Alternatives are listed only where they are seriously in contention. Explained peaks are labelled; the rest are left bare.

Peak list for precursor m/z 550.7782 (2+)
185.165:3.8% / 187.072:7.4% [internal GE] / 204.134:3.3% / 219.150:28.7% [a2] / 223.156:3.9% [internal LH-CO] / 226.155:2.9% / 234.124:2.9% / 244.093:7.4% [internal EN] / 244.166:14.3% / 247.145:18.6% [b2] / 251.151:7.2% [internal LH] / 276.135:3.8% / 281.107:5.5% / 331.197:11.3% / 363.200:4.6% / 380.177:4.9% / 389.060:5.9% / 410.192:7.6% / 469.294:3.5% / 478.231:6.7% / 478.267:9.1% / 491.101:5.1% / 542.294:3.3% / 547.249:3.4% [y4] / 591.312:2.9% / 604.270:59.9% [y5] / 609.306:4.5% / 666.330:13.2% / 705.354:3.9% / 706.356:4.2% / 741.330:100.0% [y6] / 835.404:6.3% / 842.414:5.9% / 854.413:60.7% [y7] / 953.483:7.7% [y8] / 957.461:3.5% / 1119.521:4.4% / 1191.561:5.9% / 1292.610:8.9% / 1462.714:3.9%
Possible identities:
1) FVLHGENER (prob. 0.99)
Mass error: +0.7 ppm | Explained intensity: 65% | Bond coverage: 5 of 8 | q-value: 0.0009 | Protein: DNA-directed RNA polymerase I subunit RPA49 (RPA49, Q01080) | Location: 51-59 | Termini: one end was not made by the enzyme | Order taken from the database: E6-R9

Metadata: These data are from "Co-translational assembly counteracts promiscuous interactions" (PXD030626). The sample was obtained from Saccharomyces cerevisiae. Conditions of this sample: material: affinity pull-down eluate. The enzyme used for digestion was trypsin. Recorded on Orbitrap Fusion Lumos. Where isotope peaks gave a fragment's charge, it was converted to its singly charged m/z.